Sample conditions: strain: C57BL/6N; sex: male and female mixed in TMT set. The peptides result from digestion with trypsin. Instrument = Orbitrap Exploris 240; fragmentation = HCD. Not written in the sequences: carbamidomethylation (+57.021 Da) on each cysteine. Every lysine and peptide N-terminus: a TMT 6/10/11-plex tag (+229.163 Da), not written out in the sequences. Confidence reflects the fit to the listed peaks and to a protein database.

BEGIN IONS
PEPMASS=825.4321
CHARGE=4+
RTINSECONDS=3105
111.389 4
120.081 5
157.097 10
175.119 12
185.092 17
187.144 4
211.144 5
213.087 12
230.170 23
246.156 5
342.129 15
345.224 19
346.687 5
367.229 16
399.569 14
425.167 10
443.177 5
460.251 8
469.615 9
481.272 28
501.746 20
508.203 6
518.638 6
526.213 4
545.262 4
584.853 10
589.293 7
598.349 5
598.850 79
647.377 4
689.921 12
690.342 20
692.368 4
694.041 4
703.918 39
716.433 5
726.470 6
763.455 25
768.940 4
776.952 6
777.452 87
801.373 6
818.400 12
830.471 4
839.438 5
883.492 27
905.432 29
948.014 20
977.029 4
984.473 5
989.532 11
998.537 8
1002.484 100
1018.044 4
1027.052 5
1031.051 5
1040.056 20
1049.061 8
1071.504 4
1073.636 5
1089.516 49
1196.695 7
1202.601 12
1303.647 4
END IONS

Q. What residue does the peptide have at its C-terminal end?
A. The residue is arginine (R).

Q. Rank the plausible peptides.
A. HNPNFKPLFPDETTLSPSQTEDVAR 0.99

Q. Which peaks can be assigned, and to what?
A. {"120.081": "imm(F)", "157.097": "int. SP-CO", "175.119": "y1", "185.092": "int. SP", "211.144": "int. PL", "213.087": "int. PD", "230.170": "cleaved tag", "246.156": "y2", "342.129": "int. PDE", "345.224": "y3", "346.687": "b4²⁺", "367.229": "b1", "399.569": "b6³⁺", "443.177": "int. PDET", "460.251": "y4", "469.615": "b8³⁺", "481.272": "b2", "501.746": "y9²⁺", "518.638": "b9³⁺", "545.262": "y10²⁺", "589.293": "y5", "598.850": "b6²⁺", "647.377": "b7²⁺", "690.342": "y6", "692.368": "b4", "703.918": "b8²⁺", "716.433": "int. PNFK", "768.940": "b9-NH3²⁺", "777.452": "b9²⁺", "801.373": "y7-NH3", "818.400": "y7", "839.438": "b5", "883.492": "b11²⁺", "905.432": "y8", "948.014": "b12²⁺", "984.473": "y9-H2O", "989.532": "b13-H2O²⁺", "998.537": "b13²⁺", "1002.484": "y9", "1040.056": "b14-H2O²⁺", "1049.061": "b14²⁺", "1071.504": "y10-H2O", "1089.516": "y10", "1196.695": "b6", "1202.601": "y11", "1303.647": "y12"}

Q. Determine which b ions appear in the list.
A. b1, b2, b4, b5, b6, b7, b8, b9, b11, b12, b13 and b14.

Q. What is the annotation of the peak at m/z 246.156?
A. m/z 246.156: y2, the last 2 residues (AR), charge 1+.